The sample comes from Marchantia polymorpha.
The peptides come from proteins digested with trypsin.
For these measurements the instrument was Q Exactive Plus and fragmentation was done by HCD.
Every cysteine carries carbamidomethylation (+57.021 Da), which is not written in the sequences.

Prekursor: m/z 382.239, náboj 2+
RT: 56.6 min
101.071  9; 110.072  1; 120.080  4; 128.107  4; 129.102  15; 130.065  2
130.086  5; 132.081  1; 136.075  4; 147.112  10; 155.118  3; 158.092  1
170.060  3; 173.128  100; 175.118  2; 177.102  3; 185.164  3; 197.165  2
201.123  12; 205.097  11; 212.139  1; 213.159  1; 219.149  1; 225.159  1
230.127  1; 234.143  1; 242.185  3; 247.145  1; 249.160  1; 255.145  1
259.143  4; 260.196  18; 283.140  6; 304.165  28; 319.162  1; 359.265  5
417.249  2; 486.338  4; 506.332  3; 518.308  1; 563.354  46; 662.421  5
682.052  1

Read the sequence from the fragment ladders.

Converting the precursor at m/z 382.239 (2+) to neutral mass gives 762.463 Da.

With water plus a proton (19.018) as the starting point, the y ladder from the C-terminus reads:
y1 147.112: +128.094 = K
y2 260.196: +113.084 = L/I
y3 359.265: +99.069 = V
y4 506.332: +147.067 = F
y5 563.354: +57.022 = G
y6 662.421: +99.067 = V
The last y ion falls 101.05 short of MH+, which corresponds to T

The matched sequence, TVGFVLK, has a theoretical mass of 762.464 Da. These steps cannot tell L from I.

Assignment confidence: 0.99
Marked peaks:
- 120.080: imm(F)
- 129.102: y1-H2O
- 130.086: y1-NH3
- 147.112: y1
- 173.128: a2
- 177.102: int GF-CO
- 185.164: int VL-CO
- 201.123: b2
- 205.097: int GF
- 213.159: int VL
- 219.149: int FV-CO
- 242.185: y2-H2O
- 247.145: int FV
- 260.196: y2
- 304.165: int VGF
- 359.265: y3
- 417.249: int GFVL
- 506.332: y4
- 563.354: y5
- 662.421: y6